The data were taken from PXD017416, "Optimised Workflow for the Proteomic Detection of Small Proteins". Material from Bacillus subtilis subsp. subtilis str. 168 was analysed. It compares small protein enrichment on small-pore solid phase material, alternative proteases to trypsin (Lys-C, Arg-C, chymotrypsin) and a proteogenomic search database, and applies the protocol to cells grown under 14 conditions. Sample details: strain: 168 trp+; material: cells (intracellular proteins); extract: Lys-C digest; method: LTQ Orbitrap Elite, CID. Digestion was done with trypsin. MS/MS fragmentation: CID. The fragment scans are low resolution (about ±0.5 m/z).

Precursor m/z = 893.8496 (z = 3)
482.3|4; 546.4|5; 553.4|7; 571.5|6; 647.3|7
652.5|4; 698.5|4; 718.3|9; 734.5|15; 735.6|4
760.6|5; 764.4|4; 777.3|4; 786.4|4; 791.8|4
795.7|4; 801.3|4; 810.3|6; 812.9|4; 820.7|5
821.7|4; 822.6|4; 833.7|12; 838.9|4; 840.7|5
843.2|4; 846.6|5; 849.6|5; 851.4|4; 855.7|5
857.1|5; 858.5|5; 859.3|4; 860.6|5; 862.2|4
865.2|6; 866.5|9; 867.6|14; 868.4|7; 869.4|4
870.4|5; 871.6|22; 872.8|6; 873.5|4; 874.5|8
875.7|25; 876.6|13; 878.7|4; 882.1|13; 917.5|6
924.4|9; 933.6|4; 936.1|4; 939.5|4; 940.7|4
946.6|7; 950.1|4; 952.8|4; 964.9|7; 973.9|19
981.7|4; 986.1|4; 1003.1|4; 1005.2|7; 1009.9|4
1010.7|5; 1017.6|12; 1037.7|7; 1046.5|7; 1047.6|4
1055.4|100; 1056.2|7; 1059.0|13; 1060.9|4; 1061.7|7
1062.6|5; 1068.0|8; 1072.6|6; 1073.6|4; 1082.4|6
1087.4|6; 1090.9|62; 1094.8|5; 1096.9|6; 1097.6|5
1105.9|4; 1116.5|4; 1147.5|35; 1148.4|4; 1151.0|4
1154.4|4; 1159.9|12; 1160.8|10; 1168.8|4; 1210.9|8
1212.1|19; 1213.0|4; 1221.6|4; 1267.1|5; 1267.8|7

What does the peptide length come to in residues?
Residue count: 26.

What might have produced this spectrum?
GSIELAPLIGLADRIVDIVSTGQTLK - almost certain

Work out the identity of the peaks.
546.4: y5
571.5: b6
734.5: y7
735.6: y7 13C
833.7: y8
867.6: b17++
924.4: b18++
946.6: y9
973.9: b19++
1017.6: b20++
1055.4: y20++
1059.0: b21-H2O++
1061.7: y10
1062.6: y10 13C
1090.9: y21++
1147.5: y22++
1210.9: b24++
1212.1: y23++

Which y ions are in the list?
y5, y7, y8, y9, y10, y20, y21, y22 and y23.

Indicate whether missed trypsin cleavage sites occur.
1, C-terminal to R14.